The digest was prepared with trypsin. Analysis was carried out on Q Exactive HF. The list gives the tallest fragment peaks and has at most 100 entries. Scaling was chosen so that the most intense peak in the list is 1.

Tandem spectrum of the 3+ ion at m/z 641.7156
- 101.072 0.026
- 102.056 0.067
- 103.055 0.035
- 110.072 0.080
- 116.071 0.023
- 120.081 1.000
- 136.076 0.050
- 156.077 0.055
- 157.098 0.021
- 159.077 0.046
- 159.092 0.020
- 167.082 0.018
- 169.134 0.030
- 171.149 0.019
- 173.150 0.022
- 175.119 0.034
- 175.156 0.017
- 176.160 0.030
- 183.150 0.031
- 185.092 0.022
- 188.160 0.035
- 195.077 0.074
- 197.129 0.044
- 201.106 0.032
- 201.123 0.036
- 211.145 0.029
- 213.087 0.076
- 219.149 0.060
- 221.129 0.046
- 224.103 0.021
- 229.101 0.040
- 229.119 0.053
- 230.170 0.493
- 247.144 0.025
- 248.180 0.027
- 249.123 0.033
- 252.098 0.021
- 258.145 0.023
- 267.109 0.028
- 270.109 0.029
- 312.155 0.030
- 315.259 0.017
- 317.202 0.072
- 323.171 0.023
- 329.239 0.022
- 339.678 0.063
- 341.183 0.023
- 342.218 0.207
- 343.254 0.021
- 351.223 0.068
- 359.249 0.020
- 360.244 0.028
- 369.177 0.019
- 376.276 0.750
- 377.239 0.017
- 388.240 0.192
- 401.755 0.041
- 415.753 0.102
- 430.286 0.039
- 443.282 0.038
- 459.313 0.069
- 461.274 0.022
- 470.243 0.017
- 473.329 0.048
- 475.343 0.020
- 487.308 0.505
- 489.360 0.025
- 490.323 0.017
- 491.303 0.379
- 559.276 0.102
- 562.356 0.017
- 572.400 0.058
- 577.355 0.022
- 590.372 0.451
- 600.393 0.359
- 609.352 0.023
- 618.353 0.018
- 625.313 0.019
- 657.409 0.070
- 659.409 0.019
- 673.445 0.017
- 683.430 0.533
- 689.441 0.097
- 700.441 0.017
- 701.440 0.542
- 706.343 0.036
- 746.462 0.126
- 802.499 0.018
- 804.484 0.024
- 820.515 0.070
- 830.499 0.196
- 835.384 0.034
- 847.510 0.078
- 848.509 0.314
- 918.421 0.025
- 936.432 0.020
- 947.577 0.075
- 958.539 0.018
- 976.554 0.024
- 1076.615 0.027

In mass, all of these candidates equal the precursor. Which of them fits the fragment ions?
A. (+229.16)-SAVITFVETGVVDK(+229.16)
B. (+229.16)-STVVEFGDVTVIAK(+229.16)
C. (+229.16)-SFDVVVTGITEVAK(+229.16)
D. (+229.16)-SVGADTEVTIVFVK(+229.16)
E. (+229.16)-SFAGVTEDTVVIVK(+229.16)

Answer: A
Counting the matched b and y ions gives 15 for A, 3 for B, 2 for C, 3 for D and 3 for E.

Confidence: 0.99
Fragment assignments: imm. E (102.056) | imm. F (120.081) | int GV (157.098) | int TG (159.077) | int VE-CO (201.123) | int FV-CO (219.149) | int TF-CO (221.129) | int VE (229.119) | cleaved tag (230.170) | int FV (247.144) | int TF (249.123) | int TGV (258.145) | b1 (317.202) | y1-NH3 (359.249) | a2 (360.244) | y1 (376.276) | b2 (388.240) | a3 (459.313) | int VITF (461.274) | b3 (487.308) | y2 (491.303) | a4 (572.400) | y3 (590.372) | b4 (600.393) | a5 (673.445) | b5-H2O (683.430) | y4 (689.441) | b5 (701.440) | y5 (746.462) | a6 (820.515) | b6-H2O (830.499) | y6 (847.510) | b6 (848.509) | b7 (947.577) | y7-H2O (958.539) | y7 (976.554) | b8 (1076.615)